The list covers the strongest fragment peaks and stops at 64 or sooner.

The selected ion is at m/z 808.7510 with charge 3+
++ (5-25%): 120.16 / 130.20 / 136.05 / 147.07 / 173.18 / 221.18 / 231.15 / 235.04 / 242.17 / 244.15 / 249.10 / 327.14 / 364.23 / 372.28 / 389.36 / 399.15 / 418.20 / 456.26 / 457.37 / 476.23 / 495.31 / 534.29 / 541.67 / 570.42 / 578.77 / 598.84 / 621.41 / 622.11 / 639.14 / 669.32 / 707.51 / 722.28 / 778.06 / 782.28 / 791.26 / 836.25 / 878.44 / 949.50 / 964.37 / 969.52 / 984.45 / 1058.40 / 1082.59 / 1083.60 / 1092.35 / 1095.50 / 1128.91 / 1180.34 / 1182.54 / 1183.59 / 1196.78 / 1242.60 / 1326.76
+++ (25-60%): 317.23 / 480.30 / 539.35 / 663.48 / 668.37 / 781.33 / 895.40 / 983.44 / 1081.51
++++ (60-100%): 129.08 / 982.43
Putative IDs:
1. LKPHEFQGGTFTVSNLGMYGIK 99%
Mods: none
Formula: C111H170N28O31S
Calculated mass: 2423.2308 Da
Explained intensity: 58%
Bonds covered: 12 of 21
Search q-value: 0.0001
Residues whose order the peaks leave open: L1-K2, P3-H4, E5-T10, G17-M18, G20-I21
Interpreted peaks:
ion	m/z
Imm-F	120.16
y1-H2O	129.08
Imm-Y	136.05
y1	147.07
b2	242.17
y3	317.23
b4	476.23
y4	480.30
b11++	622.11
b12-H2O++	663.48
y6	668.37
y6 isotope	669.32
y7	781.33
y7 isotope	782.28
y8-NH3	878.44
y8	895.40
y9	982.43
y9 isotope	983.44
y10	1081.51
y10 isotope	1082.59
b10	1095.50
y11	1182.54
y11 isotope	1183.59
b11	1242.60

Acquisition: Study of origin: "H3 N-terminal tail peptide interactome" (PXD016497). The sample is from Xenopus laevis. Experimental condition: material: egg extract; extract: biotinylated H3.3 N-terminal tail peptide pull-down, streptavidin beads. Proteins were proteolysed with trypsin. Which instrument and fragmentation? Orbitrap Fusion and HCD. Fragment m/z values are accurate only to about 0.5.